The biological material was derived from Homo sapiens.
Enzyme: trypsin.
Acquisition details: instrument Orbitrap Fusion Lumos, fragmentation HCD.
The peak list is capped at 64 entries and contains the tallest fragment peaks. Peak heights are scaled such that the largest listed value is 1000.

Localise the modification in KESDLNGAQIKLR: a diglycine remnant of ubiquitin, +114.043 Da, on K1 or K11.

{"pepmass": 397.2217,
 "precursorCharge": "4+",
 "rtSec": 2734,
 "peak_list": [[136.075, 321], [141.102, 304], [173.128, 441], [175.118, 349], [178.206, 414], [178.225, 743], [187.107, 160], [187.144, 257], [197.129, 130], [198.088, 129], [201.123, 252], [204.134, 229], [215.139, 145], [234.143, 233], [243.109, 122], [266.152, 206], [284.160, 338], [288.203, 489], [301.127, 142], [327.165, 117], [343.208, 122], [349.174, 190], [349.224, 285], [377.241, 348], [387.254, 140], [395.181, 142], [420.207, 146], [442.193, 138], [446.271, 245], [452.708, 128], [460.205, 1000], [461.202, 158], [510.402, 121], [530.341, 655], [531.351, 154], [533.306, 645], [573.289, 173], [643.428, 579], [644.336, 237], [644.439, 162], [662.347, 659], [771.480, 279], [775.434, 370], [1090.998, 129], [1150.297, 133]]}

The modification is on K11: KESDLNGAQIK[GG]LR. The modification must be on K11, not on K1, to fit b4 at 460.205, y3 at 530.341 and y4 at 643.428.

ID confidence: very strong, 99%
Assigned peaks:
m/z 175.118: y1
m/z 243.109: int NGA
m/z 288.203: y2
m/z 327.165: b3-H2O
m/z 442.193: b4-H2O
m/z 460.205: b4
m/z 530.341: y3
m/z 573.289: b5
m/z 643.428: y4
m/z 771.480: y5